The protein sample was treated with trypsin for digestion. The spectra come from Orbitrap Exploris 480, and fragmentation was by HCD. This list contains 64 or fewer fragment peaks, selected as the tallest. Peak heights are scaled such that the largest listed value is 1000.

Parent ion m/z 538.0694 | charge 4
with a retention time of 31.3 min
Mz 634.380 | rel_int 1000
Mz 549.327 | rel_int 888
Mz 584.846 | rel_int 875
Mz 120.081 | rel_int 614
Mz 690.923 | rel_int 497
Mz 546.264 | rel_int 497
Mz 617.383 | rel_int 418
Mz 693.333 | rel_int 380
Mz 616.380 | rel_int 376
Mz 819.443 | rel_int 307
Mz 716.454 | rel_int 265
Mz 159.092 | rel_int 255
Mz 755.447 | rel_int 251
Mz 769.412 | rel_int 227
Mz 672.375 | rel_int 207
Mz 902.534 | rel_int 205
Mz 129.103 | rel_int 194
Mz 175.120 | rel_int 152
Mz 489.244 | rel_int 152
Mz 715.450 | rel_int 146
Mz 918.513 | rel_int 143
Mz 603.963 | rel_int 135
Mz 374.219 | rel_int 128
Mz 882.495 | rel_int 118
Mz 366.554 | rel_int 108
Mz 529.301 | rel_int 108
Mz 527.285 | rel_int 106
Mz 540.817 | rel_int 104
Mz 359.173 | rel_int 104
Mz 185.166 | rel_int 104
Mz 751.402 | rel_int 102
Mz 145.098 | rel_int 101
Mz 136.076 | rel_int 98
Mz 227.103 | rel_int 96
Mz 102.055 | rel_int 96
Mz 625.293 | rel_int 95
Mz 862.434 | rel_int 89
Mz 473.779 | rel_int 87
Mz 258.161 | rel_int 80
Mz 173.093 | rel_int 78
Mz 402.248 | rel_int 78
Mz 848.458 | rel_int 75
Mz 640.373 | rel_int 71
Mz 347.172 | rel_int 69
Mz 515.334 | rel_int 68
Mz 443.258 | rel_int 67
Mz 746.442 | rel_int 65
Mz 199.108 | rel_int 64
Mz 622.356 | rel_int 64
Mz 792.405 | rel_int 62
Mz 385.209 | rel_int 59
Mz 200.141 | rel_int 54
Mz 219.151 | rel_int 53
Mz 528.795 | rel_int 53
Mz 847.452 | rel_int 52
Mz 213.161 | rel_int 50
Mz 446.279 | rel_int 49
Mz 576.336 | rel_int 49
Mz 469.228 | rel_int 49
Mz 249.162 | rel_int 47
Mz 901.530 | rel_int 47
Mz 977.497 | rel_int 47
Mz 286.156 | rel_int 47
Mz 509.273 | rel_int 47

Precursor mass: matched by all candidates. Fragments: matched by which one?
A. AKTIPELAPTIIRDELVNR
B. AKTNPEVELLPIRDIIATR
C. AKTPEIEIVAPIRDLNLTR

(C)

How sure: 99%
Ions assigned: 102.055 [immonium E], 175.120 [y1], 185.166 [internal IV-CO], 199.108 [internal TP], 200.141 [b2], 213.161 [internal IV], 227.103 [internal PE], 366.554 [y9+++], 385.209 [b7++], 469.228 [internal PEIE], 509.273 [b5-H2O], 527.285 [b5], 540.817 [y9-NH3++], 549.327 [y9++], 576.336 [y10-NH3++], 584.846 [y10++], 616.380 [y5], 622.356 [b6-H2O], 634.380 [y11++], 640.373 [b6], 690.923 [y12++], 746.442 [y13-H2O++], 751.402 [b7-H2O], 755.447 [y13++], 769.412 [b7], 882.495 [b8]